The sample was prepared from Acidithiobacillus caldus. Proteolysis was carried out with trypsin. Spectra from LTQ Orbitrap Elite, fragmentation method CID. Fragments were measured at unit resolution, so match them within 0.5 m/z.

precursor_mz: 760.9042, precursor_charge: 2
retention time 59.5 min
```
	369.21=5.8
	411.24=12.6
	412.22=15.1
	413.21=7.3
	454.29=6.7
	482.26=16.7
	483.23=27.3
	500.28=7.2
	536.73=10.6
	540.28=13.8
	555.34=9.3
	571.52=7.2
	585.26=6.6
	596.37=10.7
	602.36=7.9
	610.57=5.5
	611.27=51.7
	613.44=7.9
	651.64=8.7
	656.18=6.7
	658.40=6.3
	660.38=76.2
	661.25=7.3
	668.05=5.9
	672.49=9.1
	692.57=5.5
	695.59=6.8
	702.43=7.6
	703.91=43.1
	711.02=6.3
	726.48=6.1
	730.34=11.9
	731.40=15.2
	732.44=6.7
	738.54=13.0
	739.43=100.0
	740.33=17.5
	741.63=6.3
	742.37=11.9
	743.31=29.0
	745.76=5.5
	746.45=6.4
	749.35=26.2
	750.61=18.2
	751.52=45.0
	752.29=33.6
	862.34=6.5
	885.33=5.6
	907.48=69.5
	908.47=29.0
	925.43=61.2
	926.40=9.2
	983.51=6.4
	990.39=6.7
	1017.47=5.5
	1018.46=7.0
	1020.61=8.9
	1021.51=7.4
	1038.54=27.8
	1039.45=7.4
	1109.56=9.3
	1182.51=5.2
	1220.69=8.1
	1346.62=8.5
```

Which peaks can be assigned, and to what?
y3 (411.24), b4 (412.22), b5 (483.23), y4 (540.28), y9^2 (555.34), b6 (596.37), y5 (611.27), y11^2 (660.38), y12^2 (703.91), y6 (739.43), y6 M+1 (740.33), parent-H2O^2 (751.52), y7 (925.43), y7 M+1 (926.40), y8-H2O (1020.61), y8 (1038.54), y8 M+1 (1039.45), y9 (1109.56), b12 (1346.62)

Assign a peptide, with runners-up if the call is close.
[+43.0058]-ASPLALWQAEHVR (0.85); or anything else (0.15)

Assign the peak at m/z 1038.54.
m/z 1038.54 corresponds to y8, i.e. the last 8 residues (LWQAEHVR), charge 1+.

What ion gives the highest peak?
m/z 739.43, ion y6, the last 6 residues (QAEHVR), charge 1+.

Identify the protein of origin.
Porphobilinogen deaminase (hemC, A0A1E7YMY8), residues 16 to 28 (shared; other genes: 1).

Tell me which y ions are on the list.
y3, y4, y5, y6, y7, y8, y9, y11 and y12.